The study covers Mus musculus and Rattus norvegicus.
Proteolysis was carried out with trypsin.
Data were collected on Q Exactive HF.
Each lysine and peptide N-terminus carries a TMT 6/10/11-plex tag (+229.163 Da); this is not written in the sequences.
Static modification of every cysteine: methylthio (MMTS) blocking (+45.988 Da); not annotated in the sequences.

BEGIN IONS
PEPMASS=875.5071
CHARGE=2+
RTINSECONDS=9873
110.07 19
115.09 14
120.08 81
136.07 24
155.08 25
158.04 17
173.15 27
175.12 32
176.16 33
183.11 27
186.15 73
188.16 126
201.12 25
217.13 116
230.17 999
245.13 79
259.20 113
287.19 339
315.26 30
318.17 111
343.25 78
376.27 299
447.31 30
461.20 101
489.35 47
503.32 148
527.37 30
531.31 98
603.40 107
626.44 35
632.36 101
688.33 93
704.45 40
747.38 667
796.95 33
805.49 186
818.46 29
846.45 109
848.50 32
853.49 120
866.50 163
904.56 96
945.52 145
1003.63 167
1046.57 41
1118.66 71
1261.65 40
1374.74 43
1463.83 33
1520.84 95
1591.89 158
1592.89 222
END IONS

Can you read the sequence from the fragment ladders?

The neutral mass is 1749.000 Da for the 2+ precursor at m/z 875.5071.

y ions read from the C-terminal end; the starting point is water plus a proton (19.018):
y1 376.27: +357.25 = K(+229.16)
y2 489.35: +113.08 = L/I
y3 603.40: +114.05 = N
y4 704.45: +101.05 = T
y5 805.49: +101.04 = T
y6 904.56: +99.07 = V
y7 1003.63: +99.07 = V
y8 1118.66: +115.03 = D
y ion 1463.83: +345.17 = an unread stretch
Taking the last y ion from MH+ leaves 286.18 = G with the terminal +229.16

From a start of one proton (1.007), the b ions read from the N-terminal end:
b1 287.19: +286.18 = G with the terminal +229.16
b3 531.31: +244.12 = possibly F + P, or L/I + M
b4 632.36: +101.05 = T
b5 747.38: +115.02 = D
b6 846.45: +99.07 = V
b7 945.52: +99.07 = V
b8 1046.57: +101.05 = T
b10 1261.65: +215.08 = possibly N + T, or Q + S
b11 1374.74: +113.09 = L/I
How far from the last b ion to MH+ minus water? 357.26 = K(+229.16)

These singly charged ions give only part of the sequence: G(244.12 Da)TDVVTTNLK. I and L are not distinguished.

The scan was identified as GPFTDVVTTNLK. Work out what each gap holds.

Gap 244.12 -> PF (244.121)
Its calculated mass is 1749.008 Da, and the precursor gives 1749.000.

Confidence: firm, 99%
Peak labels: cleaved tag (230.17) | b5 (747.38) | b1 (287.19) | y1 (376.27) | y5 (805.49) | y7 (1003.63) | prec-H2O^2 (866.50) | a3 (503.32) | b7 (945.52) | internal PF-CO (217.13) | a1 (259.20) | b6 (846.45) | y3 (603.40) | b4 (632.36) | internal PFTD (461.20) | b3 (531.31) | y6 (904.56) | imm F (120.08) | internal PF (245.13) | y8 (1118.66) | y2 (489.35) | b11 (1374.74) | b8 (1046.57) | b10 (1261.65) | y4 (704.45) | y11 (1463.83) | a6 (818.46) | internal VT-H2O (183.11) | internal VT (201.12)